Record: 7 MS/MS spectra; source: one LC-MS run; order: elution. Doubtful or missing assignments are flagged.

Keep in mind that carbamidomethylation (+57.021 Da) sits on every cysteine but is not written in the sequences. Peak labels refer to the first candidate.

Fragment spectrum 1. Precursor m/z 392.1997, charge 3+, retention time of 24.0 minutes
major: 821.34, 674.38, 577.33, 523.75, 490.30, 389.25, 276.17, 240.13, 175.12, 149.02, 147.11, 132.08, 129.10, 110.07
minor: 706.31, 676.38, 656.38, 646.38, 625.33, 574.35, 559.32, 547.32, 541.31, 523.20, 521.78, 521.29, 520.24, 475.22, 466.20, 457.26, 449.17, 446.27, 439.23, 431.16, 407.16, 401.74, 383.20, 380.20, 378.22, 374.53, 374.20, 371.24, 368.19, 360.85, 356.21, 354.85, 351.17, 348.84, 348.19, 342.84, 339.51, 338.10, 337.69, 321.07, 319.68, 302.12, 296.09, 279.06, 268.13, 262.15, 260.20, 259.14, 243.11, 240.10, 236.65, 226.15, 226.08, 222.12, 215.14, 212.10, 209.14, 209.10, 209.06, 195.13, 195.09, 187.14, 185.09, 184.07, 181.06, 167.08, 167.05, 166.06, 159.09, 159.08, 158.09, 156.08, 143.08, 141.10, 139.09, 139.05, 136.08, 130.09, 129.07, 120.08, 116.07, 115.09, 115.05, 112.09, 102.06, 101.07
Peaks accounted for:
mz,ion
175.12,y(1)
262.15,y(2)
520.24,y(4)
706.31,y(5)
821.34,y(6)
475.22,y(7)^2
523.75,y(8)^2
226.15,b(2)
158.09,y(1)-17
102.06,imm(E)
112.09,imm(R-17)
159.09,imm(W)
Interpretation: KPKDWEESR, fairly confident
Calculated monoisotopic mass: 1173.5778 Da; Error: -0.5 ppm; Share of listed intensity explained: 13%; Organism: Mus musculus; Order not shown by the fragments: none
Likely interfering peptide: NQEKPSTLTR/3 at m/z 391.88, with b(2) 243.11, y(2) 276.17, y(3) 389.25, y(4) 490.30, y(5) 577.33, y(6) 674.38

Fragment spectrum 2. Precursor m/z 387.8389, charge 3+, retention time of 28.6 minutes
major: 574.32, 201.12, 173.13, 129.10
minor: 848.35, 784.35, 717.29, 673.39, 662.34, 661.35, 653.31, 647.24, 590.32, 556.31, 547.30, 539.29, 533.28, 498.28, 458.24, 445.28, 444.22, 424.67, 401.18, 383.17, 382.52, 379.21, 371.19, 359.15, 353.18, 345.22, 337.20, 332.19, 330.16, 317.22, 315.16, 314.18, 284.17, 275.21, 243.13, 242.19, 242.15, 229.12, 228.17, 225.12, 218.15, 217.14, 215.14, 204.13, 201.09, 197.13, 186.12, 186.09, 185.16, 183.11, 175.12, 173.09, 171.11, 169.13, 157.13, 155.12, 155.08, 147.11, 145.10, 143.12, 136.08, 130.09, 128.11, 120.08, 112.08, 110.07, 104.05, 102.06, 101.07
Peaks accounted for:
mz,ion
147.11,y(1)
284.17,y(2)
717.29,y(6)
359.15,y(6)^2
848.35,y(7)
424.67,y(7)^2
201.09,b(2)
129.10,y(1)-18
130.09,y(1)-17
173.09,a(2)
102.06,imm(E)
104.05,imm(M)
110.07,imm(H)
Interpretation: AELMGNM(+15.99)DHK, fairly confident
Calculated monoisotopic mass: 1160.4954 Da; Error: -0.5 ppm; Share of listed intensity explained: 16%; Organism: Mus musculus; Order not shown by the fragments: A1-E2, G5-D8

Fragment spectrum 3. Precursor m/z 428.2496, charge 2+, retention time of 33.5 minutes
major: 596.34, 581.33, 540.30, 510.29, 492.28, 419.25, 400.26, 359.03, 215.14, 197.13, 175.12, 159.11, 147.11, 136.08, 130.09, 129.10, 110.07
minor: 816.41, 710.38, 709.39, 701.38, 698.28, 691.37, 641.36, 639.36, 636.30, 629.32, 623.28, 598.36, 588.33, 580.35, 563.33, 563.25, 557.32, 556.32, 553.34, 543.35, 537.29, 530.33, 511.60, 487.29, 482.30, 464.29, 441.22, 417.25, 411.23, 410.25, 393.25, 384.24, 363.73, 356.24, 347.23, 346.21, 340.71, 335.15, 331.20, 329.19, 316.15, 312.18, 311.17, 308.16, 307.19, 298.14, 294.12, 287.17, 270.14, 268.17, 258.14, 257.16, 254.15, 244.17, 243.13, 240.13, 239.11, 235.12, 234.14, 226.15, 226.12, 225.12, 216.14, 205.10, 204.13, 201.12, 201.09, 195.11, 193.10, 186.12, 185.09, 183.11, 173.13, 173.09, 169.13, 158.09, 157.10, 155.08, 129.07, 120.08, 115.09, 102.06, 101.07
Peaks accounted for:
mz,ion
147.11,y(1)
346.21,y(3)
641.36,y(6)
215.14,b(2)
510.29,b(5)
581.33,b(6)
709.39,b(7)
129.10,y(1)-18
130.09,y(1)-17
257.16,y(2)-18
258.14,y(2)-17
312.18,y(6)-18^2
197.13,b(2)-18
492.28,b(5)-18
482.30,a(5)
553.34,a(6)
419.25,precursor-18^2
270.14,int(TPA)
101.07,imm(Q)
Interpretation: ITPTPAQK, leaning

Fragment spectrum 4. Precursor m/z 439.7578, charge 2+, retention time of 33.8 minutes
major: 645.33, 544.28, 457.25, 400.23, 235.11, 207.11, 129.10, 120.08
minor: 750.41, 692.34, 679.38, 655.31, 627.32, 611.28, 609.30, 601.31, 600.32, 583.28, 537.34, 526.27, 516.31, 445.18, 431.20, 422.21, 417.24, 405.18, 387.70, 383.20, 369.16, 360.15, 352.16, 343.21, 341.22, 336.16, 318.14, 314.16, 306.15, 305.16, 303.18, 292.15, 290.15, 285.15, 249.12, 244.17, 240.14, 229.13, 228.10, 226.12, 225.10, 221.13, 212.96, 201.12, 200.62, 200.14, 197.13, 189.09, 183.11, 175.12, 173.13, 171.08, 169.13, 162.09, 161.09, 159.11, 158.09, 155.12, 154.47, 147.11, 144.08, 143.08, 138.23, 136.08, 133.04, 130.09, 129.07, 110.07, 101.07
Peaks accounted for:
mz,ion
175.12,y(1)
417.24,y(3)
516.31,y(4)
679.38,y(5)
750.41,y(6)
200.14,b(2)
158.09,y(1)-17
183.11,b(2)-17
136.08,imm(Y)
Interpretation: KAYVIER, fairly confident
Calculated monoisotopic mass: 877.5022 Da; Error: -1.3 ppm; Share of listed intensity explained: 10%; Organism: Mus musculus; Order not shown by the fragments: I5-E6

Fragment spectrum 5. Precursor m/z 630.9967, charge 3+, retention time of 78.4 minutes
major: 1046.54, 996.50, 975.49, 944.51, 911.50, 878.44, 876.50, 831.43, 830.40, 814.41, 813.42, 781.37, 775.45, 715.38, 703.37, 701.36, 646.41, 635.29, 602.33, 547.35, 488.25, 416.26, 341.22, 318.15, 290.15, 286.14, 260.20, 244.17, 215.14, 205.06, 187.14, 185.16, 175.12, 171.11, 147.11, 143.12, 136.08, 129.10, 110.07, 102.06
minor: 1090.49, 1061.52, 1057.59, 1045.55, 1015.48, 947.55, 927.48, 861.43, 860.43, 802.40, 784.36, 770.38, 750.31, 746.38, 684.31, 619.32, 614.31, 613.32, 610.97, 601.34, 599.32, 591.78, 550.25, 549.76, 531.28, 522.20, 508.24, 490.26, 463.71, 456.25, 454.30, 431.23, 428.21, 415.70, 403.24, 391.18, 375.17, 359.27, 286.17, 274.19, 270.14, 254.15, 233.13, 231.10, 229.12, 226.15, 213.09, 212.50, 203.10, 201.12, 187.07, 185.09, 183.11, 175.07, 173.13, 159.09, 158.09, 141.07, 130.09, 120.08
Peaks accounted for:
mz,ion
147.11,y(1)
260.20,y(2)
359.27,y(3)
547.35,y(5)
646.41,y(6)
775.45,y(7)
876.50,y(8)
947.55,y(9)
175.07,b(2)
701.36,b(7)
830.40,b(8)
415.70,b(8)^2
1015.48,b(10)
508.24,b(10)^2
129.10,y(1)-18
130.09,y(1)-17
270.14,b(3)-18
463.71,b(9)-18^2
549.76,b(11)-18^2
550.25,b(11)-17^2
802.40,a(8)
102.06,imm(E)
Interpretation: SSLRGEAENATEVSTVLK, confident
Calculated monoisotopic mass: 1889.9694 Da; Error: -0.6 ppm; Share of listed intensity explained: 20%; Organism: Mus musculus; Order not shown by the fragments: L3-A7, S14-T15
Likely interfering peptide: M(+15.99)GLIQTADQLR/2 at m/z 631.33, with y(1) 175.12, b(2) 205.06, b(3) 318.15, y(3) 416.26, b(4) 431.23, y(5) 602.33, y(6) 703.37, y(7) 831.43, y(8) 944.51

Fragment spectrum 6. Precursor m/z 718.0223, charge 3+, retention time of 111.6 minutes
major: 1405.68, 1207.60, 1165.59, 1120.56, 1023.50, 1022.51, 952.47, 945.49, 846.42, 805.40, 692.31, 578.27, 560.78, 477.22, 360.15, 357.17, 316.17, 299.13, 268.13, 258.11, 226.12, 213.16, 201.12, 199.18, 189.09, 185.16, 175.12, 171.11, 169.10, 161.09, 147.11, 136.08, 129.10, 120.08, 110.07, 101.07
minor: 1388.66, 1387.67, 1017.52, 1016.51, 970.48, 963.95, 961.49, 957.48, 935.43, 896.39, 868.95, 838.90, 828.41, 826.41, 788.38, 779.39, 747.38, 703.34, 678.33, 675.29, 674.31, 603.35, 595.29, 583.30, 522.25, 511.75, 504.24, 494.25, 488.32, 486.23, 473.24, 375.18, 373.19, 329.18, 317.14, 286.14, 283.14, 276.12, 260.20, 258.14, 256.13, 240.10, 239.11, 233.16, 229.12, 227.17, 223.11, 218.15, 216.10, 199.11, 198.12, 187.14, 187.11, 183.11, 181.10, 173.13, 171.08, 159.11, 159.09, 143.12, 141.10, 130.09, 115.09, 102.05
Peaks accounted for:
mz,ion
175.12,y(1)
477.22,y(4)
239.11,y(4)^2
578.27,y(5)
692.31,y(6)
805.40,y(7)
952.47,y(8)
1023.50,y(9)
1120.56,y(10)
560.78,y(10)^2
1207.60,y(11)
1405.68,y(13)
703.34,y(13)^2
189.09,b(2)
276.12,b(3)
375.18,b(4)
522.25,b(5)
674.31,y(6)-18
675.29,y(6)-17
788.38,y(7)-17
935.43,y(8)-17
595.29,y(11)-18^2
1387.67,y(13)-18
1388.66,y(13)-17
171.08,b(2)-18
258.11,b(3)-18
357.17,b(4)-18
504.24,b(5)-18
826.41,b(8)-18
161.09,a(2)
141.10,int(PA-28)
159.11,int(SV-28)
169.10,int(PA)
171.11,int(PT-28)
181.10,int(PT-18)
187.11,int(SV)
198.12,int(PQ-28)
199.11,int(PT)
216.10,int(NT)
226.12,int(PQ)
256.13,int(SPA)
268.13,int(PTS-18)
286.14,int(PTS)
316.17,int(PAF)
329.18,int(LNT)
373.19,int(FPQ)
101.07,imm(Q)
120.08,imm(F)
Interpretation: TSSVFPQPTSPAFLNTGNMR, confident
Calculated monoisotopic mass: 2151.0419 Da; Error: +1.5 ppm; Share of listed intensity explained: 56%; Organism: Mus musculus; Order not shown by the fragments: T1-S2, P6-Q7, P8-T9, G17-M19

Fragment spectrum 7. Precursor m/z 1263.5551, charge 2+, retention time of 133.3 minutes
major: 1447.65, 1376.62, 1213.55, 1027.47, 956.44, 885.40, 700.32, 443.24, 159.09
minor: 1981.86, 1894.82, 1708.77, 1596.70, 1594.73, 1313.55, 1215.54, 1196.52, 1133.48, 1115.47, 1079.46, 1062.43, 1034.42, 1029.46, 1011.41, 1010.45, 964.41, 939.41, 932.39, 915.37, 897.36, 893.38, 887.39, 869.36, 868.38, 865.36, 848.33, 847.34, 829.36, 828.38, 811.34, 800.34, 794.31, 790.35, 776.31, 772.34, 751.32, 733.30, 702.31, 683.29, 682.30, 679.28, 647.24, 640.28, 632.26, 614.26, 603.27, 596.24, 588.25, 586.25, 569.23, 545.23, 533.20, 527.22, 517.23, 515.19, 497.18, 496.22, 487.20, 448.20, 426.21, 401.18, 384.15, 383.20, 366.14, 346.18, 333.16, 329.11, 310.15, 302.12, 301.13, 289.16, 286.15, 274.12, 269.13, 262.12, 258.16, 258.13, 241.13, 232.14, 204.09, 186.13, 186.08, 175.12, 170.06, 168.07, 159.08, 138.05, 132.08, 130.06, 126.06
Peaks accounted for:
mz,ion
175.12,y(1)
232.14,y(2)
289.16,y(3)
346.18,y(4)
443.24,y(5)
603.27,y(6)
700.32,y(7)
828.38,y(8)
885.40,y(9)
956.44,y(10)
1027.47,y(11)
1213.55,y(12)
1376.62,y(13)
1447.65,y(14)
1594.73,y(15)
1708.77,y(16)
1981.86,y(18)
286.15,b(2)
401.18,b(3)
545.23,b(5)
632.26,b(6)
932.39,b(8)
1079.46,b(9)
1313.55,b(11)
426.21,y(5)-17
683.29,y(7)-17
868.38,y(9)-17
939.41,y(10)-17
1010.45,y(11)-17
1196.52,y(12)-17
527.22,b(5)-18
614.26,b(6)-18
800.34,b(7)-18
1062.43,b(9)-17
1133.48,b(10)-17
258.16,a(2)
262.12,int(NF)
274.12,int(SW)
301.13,int(WN)
333.16,int(NFA)
448.20,int(WNF)
496.22,int(NFAY)
159.09,imm(W)
Interpretation: WVDGSSWNFAYWAAGQPCPGGGR, confident
Calculated monoisotopic mass: 2525.0971 Da; Error: -0.6 ppm; Share of listed intensity explained: 76%; Organism: Mus musculus; Order not shown by the fragments: W1-V2, G4-S5

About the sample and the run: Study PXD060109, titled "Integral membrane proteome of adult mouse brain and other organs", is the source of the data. Species sampled: Mus musculus. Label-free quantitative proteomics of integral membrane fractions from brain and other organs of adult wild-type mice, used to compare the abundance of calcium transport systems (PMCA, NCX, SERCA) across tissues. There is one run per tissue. Sample details: genotype: wild type; material: spleen; extract: integral membrane fraction (carbonate-extracted); time: adult. The enzyme used for digestion was trypsin.